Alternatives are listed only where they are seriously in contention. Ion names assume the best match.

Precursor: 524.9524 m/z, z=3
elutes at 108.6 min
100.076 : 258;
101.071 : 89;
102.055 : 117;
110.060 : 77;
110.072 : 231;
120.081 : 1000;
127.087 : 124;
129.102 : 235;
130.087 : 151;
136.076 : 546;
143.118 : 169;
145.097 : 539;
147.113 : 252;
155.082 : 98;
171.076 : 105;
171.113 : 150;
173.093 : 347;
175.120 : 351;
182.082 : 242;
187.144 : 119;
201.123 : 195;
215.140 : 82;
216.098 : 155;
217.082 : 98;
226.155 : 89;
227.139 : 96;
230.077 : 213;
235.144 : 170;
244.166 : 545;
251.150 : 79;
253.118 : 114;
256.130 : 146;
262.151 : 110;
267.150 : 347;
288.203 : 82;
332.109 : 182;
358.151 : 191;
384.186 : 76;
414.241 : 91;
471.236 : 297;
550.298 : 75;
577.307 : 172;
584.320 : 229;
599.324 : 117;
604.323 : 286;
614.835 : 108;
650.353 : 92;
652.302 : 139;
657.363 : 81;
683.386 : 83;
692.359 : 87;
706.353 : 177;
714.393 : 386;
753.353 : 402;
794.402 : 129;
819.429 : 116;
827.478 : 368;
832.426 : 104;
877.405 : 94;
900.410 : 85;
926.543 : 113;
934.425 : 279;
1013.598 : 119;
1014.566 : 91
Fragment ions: 147.113 is y1; 244.166 is y2; 657.363 is y5; 714.393 is y6; 827.478 is y7; 414.241 is y7^2+; 926.543 is y8; 614.835 is y11^2+; 650.353 is y12^2+; 173.093 is b2; 129.102 is y1-H2O; 130.087 is y1-NH3; 226.155 is y2-H2O; 227.139 is y2-NH3; 692.359 is y13-NH3^2+; 155.082 is b2-H2O; 256.130 is b3-H2O; 145.097 is a2; 358.151 is internal GYH; 471.236 is internal LGYH; 110.072 is immonium H; 136.076 is immonium Y
Plausible peptides:
- ATTANTSVLGYHIPK, probability 99%
Formula: C70H113N19O22
Calculated monoisotopic mass: 1571.8308 Da
Matched intensity: 41%
Bond coverage: 9 of 14
Protein match: Cytochrome P450 1B1 (CYP1B1, Q16678)
Position in protein: 402-416
Organism: Homo sapiens
Neutral mass: 1571.835 Da

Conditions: Taxon: Homo sapiens. The sample: method: Q Exactive, LC-MS/MS. How were the ions fragmented? By HCD.